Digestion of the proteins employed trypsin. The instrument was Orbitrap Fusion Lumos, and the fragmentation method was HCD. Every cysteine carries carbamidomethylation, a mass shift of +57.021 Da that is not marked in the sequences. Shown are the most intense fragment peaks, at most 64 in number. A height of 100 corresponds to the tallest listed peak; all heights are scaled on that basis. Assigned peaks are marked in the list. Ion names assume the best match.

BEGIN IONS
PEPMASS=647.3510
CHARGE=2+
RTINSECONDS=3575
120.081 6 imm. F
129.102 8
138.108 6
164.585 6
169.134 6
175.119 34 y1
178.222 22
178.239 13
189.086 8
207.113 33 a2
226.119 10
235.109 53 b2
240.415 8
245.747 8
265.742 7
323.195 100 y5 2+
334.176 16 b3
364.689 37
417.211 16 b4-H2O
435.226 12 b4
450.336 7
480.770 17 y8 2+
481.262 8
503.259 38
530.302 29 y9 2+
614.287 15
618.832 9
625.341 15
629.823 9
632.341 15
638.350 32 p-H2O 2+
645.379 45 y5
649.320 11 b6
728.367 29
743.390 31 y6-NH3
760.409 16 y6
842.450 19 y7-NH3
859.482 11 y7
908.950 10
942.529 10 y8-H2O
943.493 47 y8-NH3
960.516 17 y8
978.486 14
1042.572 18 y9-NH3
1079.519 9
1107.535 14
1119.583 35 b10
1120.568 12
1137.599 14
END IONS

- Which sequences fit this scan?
  1) SFVTVDSNLRR - 99%

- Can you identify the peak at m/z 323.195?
  m/z 323.195 is assigned as y5 2+, that is, the last 5 residues (SNLRR), charge 2+.

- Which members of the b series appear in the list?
  b2, b3, b4, b6 and b10.

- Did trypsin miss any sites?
  No cut occurred after R10, so the count is 1.